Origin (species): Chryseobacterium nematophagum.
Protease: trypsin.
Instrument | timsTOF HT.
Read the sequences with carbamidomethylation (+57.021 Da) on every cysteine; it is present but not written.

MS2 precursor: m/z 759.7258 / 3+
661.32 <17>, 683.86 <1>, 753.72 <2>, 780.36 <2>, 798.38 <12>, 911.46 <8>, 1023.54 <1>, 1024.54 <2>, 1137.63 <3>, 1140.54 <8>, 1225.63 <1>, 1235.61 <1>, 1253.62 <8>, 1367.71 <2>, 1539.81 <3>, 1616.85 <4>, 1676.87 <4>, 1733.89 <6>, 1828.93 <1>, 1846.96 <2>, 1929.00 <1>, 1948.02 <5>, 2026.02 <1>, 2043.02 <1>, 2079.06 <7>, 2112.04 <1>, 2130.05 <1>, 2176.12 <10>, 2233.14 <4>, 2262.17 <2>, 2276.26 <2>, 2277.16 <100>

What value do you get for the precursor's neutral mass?
2276.156 Da, which is the difference m/z − 1.00728 multiplied by 3.

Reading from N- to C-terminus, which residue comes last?
K, lysine.

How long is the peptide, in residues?
Residues: 21.

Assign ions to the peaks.
y6+ (661.32), y7+ (798.38), y8+ (911.46), y9+ (1024.54), y10+ (1137.63), y14+ (1539.81), y15+ (1676.87), y16+ (1733.89), y17+ (1846.96), y18+ (1948.02), y19+ (2079.06), y20+ (2176.12), b11+ (1140.54), b12+ (1253.62), b13++ (683.86), b15+ (1616.85), b17+ (1828.93), y7-H2O+ (780.36), b12-H2O+ (1235.61), b19-H2O+ (2026.02), a12+ (1225.63), precursor-H2O+++ (753.72), precursor+ (2277.16)

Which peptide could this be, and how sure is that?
{"TPMTLGHSTVDLIIHPDNTSK": "firm"}